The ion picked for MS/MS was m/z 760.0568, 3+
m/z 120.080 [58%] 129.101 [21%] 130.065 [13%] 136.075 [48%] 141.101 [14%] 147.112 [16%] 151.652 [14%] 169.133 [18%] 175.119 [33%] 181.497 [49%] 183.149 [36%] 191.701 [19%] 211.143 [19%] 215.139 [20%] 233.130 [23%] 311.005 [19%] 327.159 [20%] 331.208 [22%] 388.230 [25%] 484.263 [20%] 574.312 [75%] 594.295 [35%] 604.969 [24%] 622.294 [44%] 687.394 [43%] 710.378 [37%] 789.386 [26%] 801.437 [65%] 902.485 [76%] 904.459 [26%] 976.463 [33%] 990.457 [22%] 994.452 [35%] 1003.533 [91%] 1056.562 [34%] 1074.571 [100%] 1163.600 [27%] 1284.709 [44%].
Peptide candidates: {"FVDM[Oxidation]LPTSSPIATTNIWNVR": "99%"}
Modifications: oxidation on M4; Theoretical neutral mass: 2277.1464 Da; Mass error: +1.0 ppm; Intensity explained: 61%; Bond coverage: 10 of 19; Observed mass: 2277.149 Da
Marked peaks: 120.080 imm F, 175.119 y1, 183.149 int(LP-CO), 211.143 int(LP), 388.230 y3, 574.312 y4, 594.295 a5, 622.294 b5, 687.394 y5, 801.437 y6, 902.485 y7, 994.452 b9, 1003.533 y8, 1056.562 y9-H2O, 1074.571 y9, 1284.709 y11

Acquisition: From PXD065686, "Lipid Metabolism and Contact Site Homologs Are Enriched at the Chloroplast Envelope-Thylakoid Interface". The sample is from Lathyrus oleraceus. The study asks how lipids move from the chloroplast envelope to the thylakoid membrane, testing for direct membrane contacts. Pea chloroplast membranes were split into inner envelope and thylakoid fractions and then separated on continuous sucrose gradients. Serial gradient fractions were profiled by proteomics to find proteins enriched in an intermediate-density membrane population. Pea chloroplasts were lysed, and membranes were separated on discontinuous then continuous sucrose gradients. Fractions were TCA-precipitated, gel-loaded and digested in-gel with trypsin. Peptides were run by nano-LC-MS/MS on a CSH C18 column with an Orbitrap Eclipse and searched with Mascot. Conditions of this sample: material: chloroplast membrane fraction; extract: sucrose gradient membrane fraction, in-gel tryptic digest. Protein cleavage by trypsin. Acquired on Orbitrap Eclipse.